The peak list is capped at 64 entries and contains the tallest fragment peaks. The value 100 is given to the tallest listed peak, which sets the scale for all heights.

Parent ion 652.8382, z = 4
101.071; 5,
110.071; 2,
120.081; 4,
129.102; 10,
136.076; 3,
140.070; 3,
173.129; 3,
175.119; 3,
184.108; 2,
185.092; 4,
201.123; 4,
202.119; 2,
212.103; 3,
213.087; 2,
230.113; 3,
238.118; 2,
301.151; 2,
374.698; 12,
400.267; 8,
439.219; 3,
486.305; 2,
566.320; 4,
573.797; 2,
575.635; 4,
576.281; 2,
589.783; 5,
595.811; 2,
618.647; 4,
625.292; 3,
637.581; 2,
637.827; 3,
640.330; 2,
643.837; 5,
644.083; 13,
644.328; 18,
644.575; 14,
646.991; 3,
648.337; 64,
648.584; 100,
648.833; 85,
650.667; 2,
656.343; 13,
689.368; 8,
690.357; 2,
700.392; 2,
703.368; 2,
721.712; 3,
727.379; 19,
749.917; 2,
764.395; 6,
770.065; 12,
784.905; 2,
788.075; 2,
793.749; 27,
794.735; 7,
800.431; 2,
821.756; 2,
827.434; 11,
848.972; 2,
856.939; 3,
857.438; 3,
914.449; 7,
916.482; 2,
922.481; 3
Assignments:
y1: 175.119
y6(2+): 374.698
y7(2+): 439.219
y10(2+): 589.783
y12(2+): 703.368
y14(3+): 575.635
y15(3+): 618.647
y16(3+): 656.343
y17(3+): 689.368
y18(3+): 727.379
y19(3+): 770.065
y20(3+): 793.749
y21(3+): 827.434
b2: 230.113
b3: 301.151
b2-18: 212.103
b2-17: 213.087
b6-17: 625.292
a1: 101.071
a2: 202.119
prec-18(4+): 648.337
prec-17(4+): 648.584
imm. Y: 136.076
prec-17(4+) isotope: 648.833
Top hit: QTAQNVLERYVKATEEARQSMR - almost certain
Backbone bonds with an ion: 13 of 21
Neutral mass: 2607.324 Da
Residues the ladder does not order: R9-Y10, V11-K12, A13-E15, A17-M21

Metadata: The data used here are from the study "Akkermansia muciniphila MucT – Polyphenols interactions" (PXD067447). The sample was prepared from Akkermansia muciniphila ATCC BAA-835. The sample: strain: MucT (ATCC BAA-835); material: cells; medium: basal medium; treatment: vehicle control; time: 21 h. Digestion was done with trypsin. Fragmentation: HCD; instrument: Orbitrap Exploris 480.